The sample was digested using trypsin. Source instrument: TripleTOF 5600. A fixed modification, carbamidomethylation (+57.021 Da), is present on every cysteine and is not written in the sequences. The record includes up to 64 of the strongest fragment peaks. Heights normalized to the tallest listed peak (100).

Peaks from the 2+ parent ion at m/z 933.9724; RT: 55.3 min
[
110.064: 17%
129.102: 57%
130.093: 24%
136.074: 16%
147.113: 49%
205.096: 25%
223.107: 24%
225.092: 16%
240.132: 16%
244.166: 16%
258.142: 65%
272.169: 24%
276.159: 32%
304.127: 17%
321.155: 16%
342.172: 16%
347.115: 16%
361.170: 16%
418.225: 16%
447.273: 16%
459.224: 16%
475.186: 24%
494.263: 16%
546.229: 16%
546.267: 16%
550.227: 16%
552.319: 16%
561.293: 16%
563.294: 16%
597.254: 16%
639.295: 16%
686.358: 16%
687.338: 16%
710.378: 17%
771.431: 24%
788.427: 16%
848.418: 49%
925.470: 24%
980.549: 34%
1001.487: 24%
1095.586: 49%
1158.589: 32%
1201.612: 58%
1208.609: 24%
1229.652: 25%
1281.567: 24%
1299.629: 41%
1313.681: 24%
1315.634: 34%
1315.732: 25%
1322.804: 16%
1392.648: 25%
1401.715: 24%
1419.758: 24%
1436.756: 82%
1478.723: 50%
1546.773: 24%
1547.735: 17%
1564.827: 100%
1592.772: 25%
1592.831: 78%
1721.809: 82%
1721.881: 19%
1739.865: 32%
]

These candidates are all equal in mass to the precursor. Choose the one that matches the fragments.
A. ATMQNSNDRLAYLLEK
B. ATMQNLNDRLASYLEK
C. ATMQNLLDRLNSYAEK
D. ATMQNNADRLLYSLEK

B, namely ATMQNLNDRLASYLEK.

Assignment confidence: confident, 99%
Annotated peaks: 147.113 = y1 | 276.159 = y2 | 710.378 = y6 | 1208.609 = y10 | 304.127 = b3 | 546.229 = b5 | 1315.634 = b12 | 1478.723 = b13 | 129.102 = y1-H2O | 258.142 = y2-H2O | 1546.773 = y13-NH3 | 925.470 = p-NH3 2+ | 136.074 = immonium Y